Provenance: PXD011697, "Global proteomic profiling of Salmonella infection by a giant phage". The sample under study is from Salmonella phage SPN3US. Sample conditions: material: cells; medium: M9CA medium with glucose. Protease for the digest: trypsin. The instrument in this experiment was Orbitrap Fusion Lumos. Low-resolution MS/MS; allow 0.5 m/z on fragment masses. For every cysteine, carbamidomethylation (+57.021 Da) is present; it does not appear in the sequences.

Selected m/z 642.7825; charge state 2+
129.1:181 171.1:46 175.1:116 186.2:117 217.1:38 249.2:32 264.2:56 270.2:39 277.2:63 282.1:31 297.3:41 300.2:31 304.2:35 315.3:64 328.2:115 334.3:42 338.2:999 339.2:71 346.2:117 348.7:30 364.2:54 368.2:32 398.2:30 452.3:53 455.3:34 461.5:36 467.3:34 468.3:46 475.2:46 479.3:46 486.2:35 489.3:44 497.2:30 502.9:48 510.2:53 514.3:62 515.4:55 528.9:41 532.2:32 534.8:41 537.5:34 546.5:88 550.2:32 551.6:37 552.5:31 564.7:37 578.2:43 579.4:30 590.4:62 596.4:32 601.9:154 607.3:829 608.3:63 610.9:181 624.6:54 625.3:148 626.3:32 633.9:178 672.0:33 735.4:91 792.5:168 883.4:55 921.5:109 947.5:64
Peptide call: ESM[+15.9949]EGKPGDYR (0.99)
Modified residues: oxidation on M3
Formula: C52H81N15O21S
Calculated mass: 1283.5452 Da
Mass error: +4.1 ppm
Bond coverage: 8 of 10
Protein match: Putative DNA-directed RNA polymerase beta subunit 1 (SPN3US_0023, G5DEB6)
Species: Salmonella phage
Residues whose order the peaks leave open: E1-S2, G8-D9
Labelled peaks: 175.1 [y1]; 217.1 [b2]; 304.2 [y5^2]; 338.2 [y2]; 346.2 [b3-H2O]; 364.2 [b3]; 368.2 [y6^2]; 475.2 [b4-H2O]; 510.2 [y4]; 532.2 [b5-H2O]; 534.8 [y9^2]; 550.2 [b5]; 590.4 [y5-NH3]; 607.3 [y5]; 608.3 [y5+i]; 633.9 [parent-H2O^2]; 735.4 [y6]; 792.5 [y7]; 921.5 [y8]; 947.5 [b9]